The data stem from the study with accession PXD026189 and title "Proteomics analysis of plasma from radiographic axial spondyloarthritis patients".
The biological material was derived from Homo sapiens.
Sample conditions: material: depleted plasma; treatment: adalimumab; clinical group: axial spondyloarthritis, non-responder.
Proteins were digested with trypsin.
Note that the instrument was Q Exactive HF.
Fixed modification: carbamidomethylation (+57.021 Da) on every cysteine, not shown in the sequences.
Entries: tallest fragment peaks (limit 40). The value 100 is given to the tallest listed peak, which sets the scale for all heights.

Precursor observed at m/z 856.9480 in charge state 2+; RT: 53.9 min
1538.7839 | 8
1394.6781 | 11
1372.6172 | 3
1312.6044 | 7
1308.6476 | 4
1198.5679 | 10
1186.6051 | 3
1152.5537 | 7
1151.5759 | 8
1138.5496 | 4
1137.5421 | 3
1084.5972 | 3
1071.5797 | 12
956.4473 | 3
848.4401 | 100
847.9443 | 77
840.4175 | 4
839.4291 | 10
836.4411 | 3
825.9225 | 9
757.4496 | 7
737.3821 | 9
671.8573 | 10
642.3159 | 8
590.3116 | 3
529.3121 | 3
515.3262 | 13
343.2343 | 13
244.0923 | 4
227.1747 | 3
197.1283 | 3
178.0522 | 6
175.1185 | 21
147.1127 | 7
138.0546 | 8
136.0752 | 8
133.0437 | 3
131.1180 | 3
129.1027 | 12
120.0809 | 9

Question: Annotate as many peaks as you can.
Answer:
- y1+, 175.1185
- internal-LI, 227.1747
- internal-EN, 244.0923
- y4+, 515.3262
- b5+, 642.3159
- y11++, 671.8573
- y6+, 757.4496
- p-H2O++, 847.9443
- p-NH3++, 848.4401
- b8+, 956.4473
- y9+, 1071.5797
- y10+, 1186.6051
- b10+, 1198.5679
- b11+, 1312.6044
- b13+, 1538.7839

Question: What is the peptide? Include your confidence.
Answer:
1) QLERDNAELENLIR | confident